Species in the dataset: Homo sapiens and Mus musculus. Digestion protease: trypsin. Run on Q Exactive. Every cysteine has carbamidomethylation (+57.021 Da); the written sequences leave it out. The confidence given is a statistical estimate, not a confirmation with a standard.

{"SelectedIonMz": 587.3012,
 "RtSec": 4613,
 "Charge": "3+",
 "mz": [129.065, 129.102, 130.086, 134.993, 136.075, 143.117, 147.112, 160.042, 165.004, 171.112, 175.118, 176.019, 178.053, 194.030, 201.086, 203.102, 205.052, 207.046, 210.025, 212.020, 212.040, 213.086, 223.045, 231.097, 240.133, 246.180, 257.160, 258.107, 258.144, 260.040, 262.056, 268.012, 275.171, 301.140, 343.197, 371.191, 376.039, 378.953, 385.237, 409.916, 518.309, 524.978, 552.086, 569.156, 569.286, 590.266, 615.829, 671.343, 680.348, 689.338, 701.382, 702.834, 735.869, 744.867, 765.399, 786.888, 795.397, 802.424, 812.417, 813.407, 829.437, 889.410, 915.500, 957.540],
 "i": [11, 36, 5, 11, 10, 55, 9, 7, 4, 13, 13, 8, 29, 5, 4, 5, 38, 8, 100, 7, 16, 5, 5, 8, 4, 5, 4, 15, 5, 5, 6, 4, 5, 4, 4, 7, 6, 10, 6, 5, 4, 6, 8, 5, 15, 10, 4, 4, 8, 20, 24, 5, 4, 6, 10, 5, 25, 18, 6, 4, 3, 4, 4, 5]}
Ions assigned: 143.12: a2 | 129.10: y1-H2O | 795.40: y13^2 | 701.38: y6 | 171.11: b2 | 147.11: y1 | 680.35: y11^2 | 371.19: int. LEQ | 812.42: y7-NH3 | 744.87: y12^2 | 957.54: y8 | 275.17: y2 | 130.09: y1-NH3 | 258.14: y2-NH3 | 786.89: y13-NH3^2 | 615.83: y10^2 | 671.34: y11-H2O^2 | 257.16: y2-H2O | 735.87: y12-H2O^2 | 829.44: y7
Match: GITEECLKQPSLEQK (prob. 0.99)
Mods: only the fixed ones; Cleavages seen: 9 of 14; Observed mass: 1758.882 Da